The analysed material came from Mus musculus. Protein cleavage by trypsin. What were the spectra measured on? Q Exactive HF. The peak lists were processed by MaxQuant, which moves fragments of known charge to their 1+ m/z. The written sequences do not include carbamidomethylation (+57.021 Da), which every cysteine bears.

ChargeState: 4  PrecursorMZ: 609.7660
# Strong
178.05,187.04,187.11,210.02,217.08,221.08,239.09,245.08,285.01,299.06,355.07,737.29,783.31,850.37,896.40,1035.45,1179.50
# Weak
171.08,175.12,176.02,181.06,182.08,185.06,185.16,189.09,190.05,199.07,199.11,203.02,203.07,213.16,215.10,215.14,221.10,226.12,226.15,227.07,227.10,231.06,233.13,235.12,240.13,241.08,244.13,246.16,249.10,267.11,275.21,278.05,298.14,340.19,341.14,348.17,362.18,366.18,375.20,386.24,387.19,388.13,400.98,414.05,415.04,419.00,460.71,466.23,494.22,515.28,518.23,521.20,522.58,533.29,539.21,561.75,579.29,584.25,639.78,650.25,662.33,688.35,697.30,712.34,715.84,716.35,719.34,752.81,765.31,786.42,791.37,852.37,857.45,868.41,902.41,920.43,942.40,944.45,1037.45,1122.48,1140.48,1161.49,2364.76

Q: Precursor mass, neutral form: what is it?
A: The expression (m/z − 1.00728) × 4 evaluates to 2435.035 Da.

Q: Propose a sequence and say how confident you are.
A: ESDDKPEIEDVGSDEEEEEKK - near certain, 99%

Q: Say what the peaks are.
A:
189.09 a2+
199.07 b2-H2O+
217.08 b2+
226.12 internal VGS-H2O
244.13 internal VGS
275.21 y2+
340.19 internal PEI
386.24 y3-H2O+
387.19 y6-H2O++
388.13 internal EEE
460.71 y7++
515.28 y4-H2O+
518.23 y8++
533.29 y4+
561.75 y9++
584.25 internal PEIED
639.78 y11++
662.33 y5+
697.30 y12++
752.81 y13-H2O++
783.31 b7-H2O+
791.37 y6+
896.40 b8-H2O+
902.41 y7-H2O+
920.43 y7+
1035.45 y8+
1122.48 y9+
1140.48 b10-H2O+
1161.49 y10-H2O+
1179.50 y10+

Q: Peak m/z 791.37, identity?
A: The signal at m/z 791.37 is annotated y6+: the last 6 residues (EEEEKK), charge 1+.

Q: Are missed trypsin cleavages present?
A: n = 1; after K20.

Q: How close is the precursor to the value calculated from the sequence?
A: By calculation the m/z is 609.7660, which means an error of +0.1 ppm.